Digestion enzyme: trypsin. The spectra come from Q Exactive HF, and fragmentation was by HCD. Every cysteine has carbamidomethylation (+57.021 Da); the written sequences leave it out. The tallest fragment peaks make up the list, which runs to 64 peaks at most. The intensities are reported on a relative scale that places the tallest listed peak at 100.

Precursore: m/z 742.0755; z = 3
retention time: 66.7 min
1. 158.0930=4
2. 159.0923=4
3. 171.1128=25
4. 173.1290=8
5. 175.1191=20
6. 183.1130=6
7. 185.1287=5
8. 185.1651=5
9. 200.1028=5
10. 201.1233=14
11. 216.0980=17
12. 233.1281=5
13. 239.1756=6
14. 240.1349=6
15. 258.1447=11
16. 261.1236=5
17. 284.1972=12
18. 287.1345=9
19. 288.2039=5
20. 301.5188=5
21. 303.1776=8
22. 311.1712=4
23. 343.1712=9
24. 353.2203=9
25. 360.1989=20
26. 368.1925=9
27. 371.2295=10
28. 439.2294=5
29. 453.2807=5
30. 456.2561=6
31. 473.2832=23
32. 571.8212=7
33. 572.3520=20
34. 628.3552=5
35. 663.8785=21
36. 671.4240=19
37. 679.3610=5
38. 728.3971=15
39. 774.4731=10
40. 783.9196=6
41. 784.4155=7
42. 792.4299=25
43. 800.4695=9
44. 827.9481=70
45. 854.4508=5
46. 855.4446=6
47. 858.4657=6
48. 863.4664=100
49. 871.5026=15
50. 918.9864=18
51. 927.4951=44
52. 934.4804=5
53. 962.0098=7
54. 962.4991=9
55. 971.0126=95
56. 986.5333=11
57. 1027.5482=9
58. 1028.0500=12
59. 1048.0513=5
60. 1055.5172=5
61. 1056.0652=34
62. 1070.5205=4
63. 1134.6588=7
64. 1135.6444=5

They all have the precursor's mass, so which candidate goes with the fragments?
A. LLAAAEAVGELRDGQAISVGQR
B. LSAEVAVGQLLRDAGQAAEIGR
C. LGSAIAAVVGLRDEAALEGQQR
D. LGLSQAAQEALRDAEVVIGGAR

Best fit: D

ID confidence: near certain, 99%
Matched peaks:
- 175.12: y1
- 303.18: y3
- 360.20: y4
- 473.28: y5
- 572.35: y6
- 671.42: y7
- 800.47: y8
- 871.50: y9
- 986.53: y10
- 571.82: y11^2
- 628.36: y12^2
- 663.88: y13^2
- 728.40: y14^2
- 792.43: y15^2
- 827.95: y16^2
- 863.47: y17^2
- 927.50: y18^2
- 971.01: y19^2
- 1027.55: y20^2
- 1056.07: y21^2
- 171.11: b2
- 284.20: b3
- 371.23: b4
- 158.09: y1-17
- 343.17: y4-17
- 456.26: y5-17
- 783.92: y15-17^2
- 918.99: y18-17^2
- 962.01: y19-18^2
- 962.50: y19-17^2
- 353.22: b4-18
- 173.13: internal LS-28
- 183.11: internal LS-18
- 185.13: internal AL
- 200.10: internal QA
- 201.12: internal LS
- 216.10: internal SQ
- 240.13: internal GLS-18
- 258.14: internal GLS
- 287.13: internal SQA
- 784.42: y15-17^2 iso1
- 1028.05: y20^2 iso1